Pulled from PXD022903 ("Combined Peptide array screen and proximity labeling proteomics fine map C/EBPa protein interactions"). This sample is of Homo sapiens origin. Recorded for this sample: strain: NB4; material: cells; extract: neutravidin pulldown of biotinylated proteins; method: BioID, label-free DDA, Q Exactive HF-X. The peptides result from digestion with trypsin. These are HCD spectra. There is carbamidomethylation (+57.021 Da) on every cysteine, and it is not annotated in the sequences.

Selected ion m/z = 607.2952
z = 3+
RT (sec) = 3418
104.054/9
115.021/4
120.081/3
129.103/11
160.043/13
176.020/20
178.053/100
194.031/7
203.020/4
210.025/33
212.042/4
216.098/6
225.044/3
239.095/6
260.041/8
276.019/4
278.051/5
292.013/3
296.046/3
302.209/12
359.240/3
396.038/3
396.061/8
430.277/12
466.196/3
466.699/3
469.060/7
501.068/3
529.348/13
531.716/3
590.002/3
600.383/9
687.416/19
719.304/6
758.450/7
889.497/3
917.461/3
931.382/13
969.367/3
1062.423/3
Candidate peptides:
* SQMKEDPDMASAVAAIR (0.99)
Protein: Translation initiation factor eIF2B subunit alpha (EIF2B1, Q14232)
Location: 12-28
Interpreted peaks:
104.054,immonium M
216.098,b2
359.240,y3
430.277,y4
466.196,b8 2+
466.699,b8 2+ isotope
529.348,y5
531.716,b9 2+
600.383,y6
687.416,y7
719.304,b6
758.450,y8
889.497,y9
931.382,b8
1062.423,b9